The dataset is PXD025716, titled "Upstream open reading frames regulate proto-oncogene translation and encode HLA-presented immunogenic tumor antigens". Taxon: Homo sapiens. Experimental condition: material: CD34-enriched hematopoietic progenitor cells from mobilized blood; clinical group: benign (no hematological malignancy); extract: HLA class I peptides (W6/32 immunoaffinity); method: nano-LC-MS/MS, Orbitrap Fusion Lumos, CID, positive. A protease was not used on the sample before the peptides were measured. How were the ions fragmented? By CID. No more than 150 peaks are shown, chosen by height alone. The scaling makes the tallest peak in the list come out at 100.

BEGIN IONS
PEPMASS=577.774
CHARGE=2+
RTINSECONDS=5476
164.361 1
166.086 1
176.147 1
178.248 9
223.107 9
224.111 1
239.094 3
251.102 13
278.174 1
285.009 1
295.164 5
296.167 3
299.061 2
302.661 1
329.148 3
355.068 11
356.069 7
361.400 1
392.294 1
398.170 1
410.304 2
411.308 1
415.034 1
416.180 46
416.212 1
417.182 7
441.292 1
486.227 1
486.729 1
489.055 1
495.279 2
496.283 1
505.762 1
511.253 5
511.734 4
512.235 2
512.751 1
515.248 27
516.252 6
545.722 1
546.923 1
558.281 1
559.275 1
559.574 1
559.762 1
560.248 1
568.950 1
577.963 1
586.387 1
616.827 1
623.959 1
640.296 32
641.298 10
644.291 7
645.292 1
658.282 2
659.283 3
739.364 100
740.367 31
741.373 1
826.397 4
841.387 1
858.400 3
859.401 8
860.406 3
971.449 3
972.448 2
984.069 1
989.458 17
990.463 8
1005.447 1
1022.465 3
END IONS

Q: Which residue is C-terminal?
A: That is phenylalanine (F).

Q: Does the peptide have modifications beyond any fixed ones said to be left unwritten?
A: No, none to report.

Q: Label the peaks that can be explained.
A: y1 +F at 166.086 | y2 +Y at 329.148 | y3 +S at 416.180 | y4 +V at 515.248 | y5 +E at 644.291 | b3 +YYA at 398.170 | b4 +L at 511.253 | b5 +E at 640.296 | b6 +V at 739.364 | b7 +S at 826.397 | b8 +Y at 989.458 | b8-H2O at 971.449 | internal SY-CO at 223.107 | internal SY at 251.102 | internal SY-CO isotope at 224.111 | y3 isotope at 417.182 | y4 isotope at 516.252 | b5 isotope at 641.298 | y5 isotope at 645.292 | b6 isotope at 740.367 | b6 2nd isotope at 741.373 | b8-H2O isotope at 972.448 | b8 isotope at 990.463

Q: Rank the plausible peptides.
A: YYALEVSYF (99%)

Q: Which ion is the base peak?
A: The peak at m/z 739.364 comes from b6, that is, the first 6 residues (YYALEV), charge 1+.

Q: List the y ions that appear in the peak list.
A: y1, y2, y3, y4 and y5.

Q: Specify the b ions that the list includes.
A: b3, b4, b5, b6, b7 and b8.

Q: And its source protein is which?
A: COP9 signalosome complex subunit 5 (COPS5, Q92905), residues 221 to 229.